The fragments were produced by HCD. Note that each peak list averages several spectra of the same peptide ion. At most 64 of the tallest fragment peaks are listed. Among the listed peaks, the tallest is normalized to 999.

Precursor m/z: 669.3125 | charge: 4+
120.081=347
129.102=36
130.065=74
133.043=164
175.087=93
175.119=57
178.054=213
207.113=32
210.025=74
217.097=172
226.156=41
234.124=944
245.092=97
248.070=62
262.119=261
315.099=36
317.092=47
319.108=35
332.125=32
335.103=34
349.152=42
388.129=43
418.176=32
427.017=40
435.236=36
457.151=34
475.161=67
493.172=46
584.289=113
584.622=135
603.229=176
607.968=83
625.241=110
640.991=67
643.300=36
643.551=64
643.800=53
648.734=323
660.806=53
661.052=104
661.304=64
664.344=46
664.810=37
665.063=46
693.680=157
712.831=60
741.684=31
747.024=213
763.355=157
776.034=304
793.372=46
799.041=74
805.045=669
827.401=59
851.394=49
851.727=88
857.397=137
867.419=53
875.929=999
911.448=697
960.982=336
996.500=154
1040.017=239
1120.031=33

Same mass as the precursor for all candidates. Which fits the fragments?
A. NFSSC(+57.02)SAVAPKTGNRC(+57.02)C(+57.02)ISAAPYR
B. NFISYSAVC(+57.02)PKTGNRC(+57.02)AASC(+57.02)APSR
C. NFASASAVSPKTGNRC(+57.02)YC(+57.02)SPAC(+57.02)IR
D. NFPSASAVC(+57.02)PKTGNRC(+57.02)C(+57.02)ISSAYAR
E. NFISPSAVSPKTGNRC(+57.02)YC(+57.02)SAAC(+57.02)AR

Choose A, NFSSC(+57.02)SAVAPKTGNRC(+57.02)C(+57.02)ISAAPYR. Counting the matched b and y ions gives 21 for A, 3 for B, 3 for C, 3 for D and 3 for E.

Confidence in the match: confident
Annotation: 120.081 Imm-F; 133.043 Imm-C(cam); 175.119 y1; 226.156 internal-PK; 234.124 a2; 245.092 b2-NH3; 248.070 internal-SC(+57.02); 262.119 b2; 317.092 internal-SSC(+57.02)-H2O; 319.108 internal-C(+57.02)SA; 332.125 b3-NH3; 335.103 internal-SSC(+57.02); 349.152 b3; 418.176 b4-H2O; 435.236 y3; 584.289 y15^3+; 584.622 y15^3+ isotope; 607.968 y16^3+; 640.991 y17^3+; 664.344 y6; 664.810 precursor-H2O^4+; 665.063 precursor-NH3^4+; 693.680 y19^3+; 712.831 y12^2+; 747.024 y20^3+; 763.355 y13^2+; 776.034 y21^3+; 805.045 y22^3+; 827.401 y14^2+; 867.419 y15-NH3^2+; 875.929 y15^2+; 911.448 y16^2+; 960.982 y17^2+; 996.500 y18^2+; 1040.017 y19^2+; 1120.031 y20^2+